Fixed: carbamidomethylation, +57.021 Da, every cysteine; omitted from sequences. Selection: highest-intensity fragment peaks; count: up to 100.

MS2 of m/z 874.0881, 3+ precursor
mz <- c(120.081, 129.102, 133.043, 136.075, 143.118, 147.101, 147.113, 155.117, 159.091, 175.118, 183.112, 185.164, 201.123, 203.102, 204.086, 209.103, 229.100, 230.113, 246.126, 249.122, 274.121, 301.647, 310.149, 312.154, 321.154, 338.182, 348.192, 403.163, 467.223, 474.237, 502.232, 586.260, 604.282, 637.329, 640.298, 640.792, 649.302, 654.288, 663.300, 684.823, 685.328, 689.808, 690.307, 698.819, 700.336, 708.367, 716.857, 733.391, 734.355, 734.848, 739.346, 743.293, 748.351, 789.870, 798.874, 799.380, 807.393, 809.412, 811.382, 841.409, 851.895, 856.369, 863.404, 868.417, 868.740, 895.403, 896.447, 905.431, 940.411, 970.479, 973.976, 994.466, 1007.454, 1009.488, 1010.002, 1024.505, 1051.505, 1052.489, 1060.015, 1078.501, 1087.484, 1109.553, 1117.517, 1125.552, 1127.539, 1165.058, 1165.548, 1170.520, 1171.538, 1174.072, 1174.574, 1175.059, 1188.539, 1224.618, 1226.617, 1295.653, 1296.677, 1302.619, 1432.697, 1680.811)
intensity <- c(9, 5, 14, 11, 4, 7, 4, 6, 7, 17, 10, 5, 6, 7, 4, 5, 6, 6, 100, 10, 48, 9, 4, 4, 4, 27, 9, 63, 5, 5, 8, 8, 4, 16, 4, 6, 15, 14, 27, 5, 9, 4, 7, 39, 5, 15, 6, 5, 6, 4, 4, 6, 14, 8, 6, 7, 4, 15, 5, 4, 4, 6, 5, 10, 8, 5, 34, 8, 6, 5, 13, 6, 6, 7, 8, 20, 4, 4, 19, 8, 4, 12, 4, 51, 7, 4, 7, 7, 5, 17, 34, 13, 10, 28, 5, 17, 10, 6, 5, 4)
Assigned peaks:
y1 +R: 175.118
y2 +Y: 338.182
y3 +E: 467.223
y5 +GL: 637.329
y6 +A: 708.367
y7 +T: 809.412
y8 +S: 896.447
y9 +Q: 1024.505
y10 +T: 1125.552
y11 +V: 1224.618
y12 +A: 1295.653
y13(2+) +H: 716.857
y16(2+) +EFT: 905.431
y17(2+) +H: 973.976
y18(2+) +A: 1009.488
y19(2+) +T: 1060.015
y20(2+) +V: 1109.553
y21(2+) +E: 1174.072
b2 +CL: 274.121
b3 +E: 403.163
b4 +V: 502.232
b7 +TAH: 811.382
b8 +E: 940.411
b9 +F: 1087.484
b10 +T: 1188.539
b11(2+) +H: 663.300
b12(2+) +A: 698.819
b13(2+) +V: 748.351
b14(2+) +T: 798.874
y2-NH3: 321.154
y19-NH3(2+): 1051.505
y21-H2O(2+): 1165.058
y21-NH3(2+): 1165.548
b10-H2O: 1170.520
b11-H2O(2+): 654.288
b12-H2O(2+): 689.808
b13-H2O(2+): 739.346
b14-H2O(2+): 789.870
a1: 133.043
a2: 246.126
a4: 474.237
prec-NH3(3+): 868.417
int. VT-H2O: 183.112
int. VT: 201.123
int. AH: 209.103
int. TQ: 230.113
int. FT: 249.122
int. TAH: 310.149
immonium F: 120.081
immonium Y: 136.075
b12-H2O(2+) 13C: 690.307
b14(2+) 13C: 799.380
y21(2+) 13C: 1174.574
Match: CLEVTAHEFTHAVTQSTAGLEYR
Reliability: secure, 99%
PTMs: only the fixed ones | Formula: C113H174N32O38S | Theoretical neutral mass: 2619.2388 Da | Precursor error: +1.4 ppm | Matched intensity: 75% | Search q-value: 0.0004

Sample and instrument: The peptides result from digestion with trypsin. Peptides were fragmented with HCD and the spectra were recorded on Q Exactive HF.